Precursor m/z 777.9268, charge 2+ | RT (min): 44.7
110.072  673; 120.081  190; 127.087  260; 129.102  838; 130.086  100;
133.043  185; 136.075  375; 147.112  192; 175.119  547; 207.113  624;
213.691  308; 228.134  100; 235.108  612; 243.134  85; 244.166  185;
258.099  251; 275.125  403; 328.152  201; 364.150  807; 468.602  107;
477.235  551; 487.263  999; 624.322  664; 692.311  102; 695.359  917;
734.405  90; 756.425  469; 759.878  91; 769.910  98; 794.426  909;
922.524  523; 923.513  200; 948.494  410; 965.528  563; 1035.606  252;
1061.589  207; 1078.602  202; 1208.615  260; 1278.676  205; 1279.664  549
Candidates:
1) AYELIK(carb)VAHPSQR (fairly confident, 90%)
PTMs: carbamylation on K6
Elemental formula: C69H111N21O20
Precursor mass error: +4.9 ppm
Share of listed intensity explained: 60%
Cleavages seen: 9 of 12
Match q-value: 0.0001
Protein's organism: Dreissena polymorpha
Neutral mass: 1553.839 Da
Residues the ladder does not order: A1-Y2, P10-Q12
Marked peaks: Imm-H = 110.072 | Imm-Y = 136.075 | y1 = 175.119 | a2 = 207.113 | b2 = 235.108 | int. EL = 243.134 | b3 = 364.150 | b4 = 477.235 | y4 = 487.263 | y5 = 624.322 | y6 = 695.359 | y7 = 794.426 | y8-NH3 = 948.494 | y8 = 965.528 | y9-NH3 = 1061.589 | y9 = 1078.602

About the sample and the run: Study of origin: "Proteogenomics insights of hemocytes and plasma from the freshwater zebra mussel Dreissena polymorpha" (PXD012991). Sample origin: Dreissena polymorpha. Cleaved with trypsin. Acquisition was done on Q Exactive.